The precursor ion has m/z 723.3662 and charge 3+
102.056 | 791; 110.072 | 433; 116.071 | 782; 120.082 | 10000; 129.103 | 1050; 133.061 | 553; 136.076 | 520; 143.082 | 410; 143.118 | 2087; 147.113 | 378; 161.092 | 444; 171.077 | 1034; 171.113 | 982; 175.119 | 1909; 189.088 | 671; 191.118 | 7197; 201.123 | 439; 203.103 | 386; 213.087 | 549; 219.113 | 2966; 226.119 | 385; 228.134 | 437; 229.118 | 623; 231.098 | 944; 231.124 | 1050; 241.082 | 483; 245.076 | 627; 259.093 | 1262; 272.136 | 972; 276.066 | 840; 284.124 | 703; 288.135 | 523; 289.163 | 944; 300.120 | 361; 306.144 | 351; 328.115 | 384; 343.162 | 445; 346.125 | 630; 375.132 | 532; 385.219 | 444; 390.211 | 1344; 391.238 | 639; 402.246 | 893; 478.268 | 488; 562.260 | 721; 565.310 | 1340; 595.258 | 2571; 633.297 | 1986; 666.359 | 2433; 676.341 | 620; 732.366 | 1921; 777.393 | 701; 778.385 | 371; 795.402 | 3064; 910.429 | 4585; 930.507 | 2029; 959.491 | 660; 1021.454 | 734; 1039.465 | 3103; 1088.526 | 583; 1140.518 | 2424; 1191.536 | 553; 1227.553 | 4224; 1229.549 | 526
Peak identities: imm. E 102.06, imm. H 110.07, imm. F 120.08, y1-H2O 129.10, a2 143.12, y1 147.11, b2 171.11, y4-NH3++ 231.12, int VDC(+57.02) 375.13, y3 391.24, y4 478.27, y8 930.51
Leading candidate: AVDC(+57.02)VVEEAKHPQVQSPFK
Probability correct: 90%
Modified residues: carbamidomethylation on C4
Molecular formula: C95H150N26O30S
Monoisotopic mass: 2167.0732 Da
Mass error: +1.7 ppm
Bond coverage: 5 of 18
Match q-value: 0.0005
Order not fixed by the main ion series: A1-V2, D3-H11, P12-Q15, P17-F18
Probably co-isolated: AFSTEDETYLNR/2 at m/z 723.33, with y1 175.12, b2 219.11, y2 289.16, b3 306.14, y3 402.25, y4 565.31, y5 666.36, y6 795.40, y7 910.43, y9 1140.52, y10 1227.55

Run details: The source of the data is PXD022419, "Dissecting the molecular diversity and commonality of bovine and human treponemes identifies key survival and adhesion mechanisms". Sample details: material: cell pellet. The proteins underwent trypsin digestion. The experiment used Q Exactive as its mass spectrometer.